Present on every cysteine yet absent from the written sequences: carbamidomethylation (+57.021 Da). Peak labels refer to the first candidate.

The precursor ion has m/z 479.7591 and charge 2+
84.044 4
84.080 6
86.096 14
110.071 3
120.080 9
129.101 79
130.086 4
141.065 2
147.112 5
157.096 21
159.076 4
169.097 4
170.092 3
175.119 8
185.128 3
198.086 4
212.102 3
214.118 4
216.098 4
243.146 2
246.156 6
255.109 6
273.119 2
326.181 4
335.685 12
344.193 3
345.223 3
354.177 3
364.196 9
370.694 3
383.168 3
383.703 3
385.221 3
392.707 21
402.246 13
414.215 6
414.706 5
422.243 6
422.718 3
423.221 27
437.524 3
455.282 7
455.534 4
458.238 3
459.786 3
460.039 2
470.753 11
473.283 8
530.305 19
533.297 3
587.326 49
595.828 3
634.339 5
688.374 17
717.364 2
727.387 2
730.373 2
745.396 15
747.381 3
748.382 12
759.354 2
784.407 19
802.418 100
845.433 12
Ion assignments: [(86.096, "imm. L/I"), (129.101, "a2"), (141.065, "internal GT-H2O"), (157.096, "b2"), (159.076, "internal GT"), (175.119, "y1"), (198.086, "internal GGT-H2O"), (214.118, "b3"), (216.098, "internal GGT"), (273.119, "internal GGTG"), (335.685, "y8-H2O++"), (345.223, "y3"), (354.177, "b5-H2O"), (364.196, "y9-H2O++"), (385.221, "y4-NH3"), (392.707, "y10-H2O++"), (402.246, "y4"), (470.753, "precursor-H2O++"), (473.283, "y5"), (530.305, "y6"), (587.326, "y7"), (688.374, "y8"), (727.387, "y9-H2O"), (745.396, "y9"), (802.418, "y10")]
Likeliest peptide: GVGGTGGAGGLR
Reliability: firm, 99%
Modifications: none | Monoisotopic mass: 957.4992 Da | Error: +4.6 ppm | Matched intensity: 67% | Cleavages seen: 9 of 11 | Taxon: Toxoplasma gondii | Stretches of unproven order: G1-V2, G10-L11

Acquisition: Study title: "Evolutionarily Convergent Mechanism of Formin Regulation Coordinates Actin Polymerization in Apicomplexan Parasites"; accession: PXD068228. Taxon: Toxoplasma gondii ME49. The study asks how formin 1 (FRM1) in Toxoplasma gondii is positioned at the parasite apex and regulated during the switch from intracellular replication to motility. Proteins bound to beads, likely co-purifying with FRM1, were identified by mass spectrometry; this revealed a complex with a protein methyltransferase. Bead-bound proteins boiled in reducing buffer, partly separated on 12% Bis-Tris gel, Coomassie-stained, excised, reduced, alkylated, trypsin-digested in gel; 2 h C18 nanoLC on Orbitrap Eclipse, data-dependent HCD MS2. Recorded for this sample: strain: ME49; extract: in-gel tryptic digest. The protease used was trypsin. Spectra from Orbitrap Eclipse.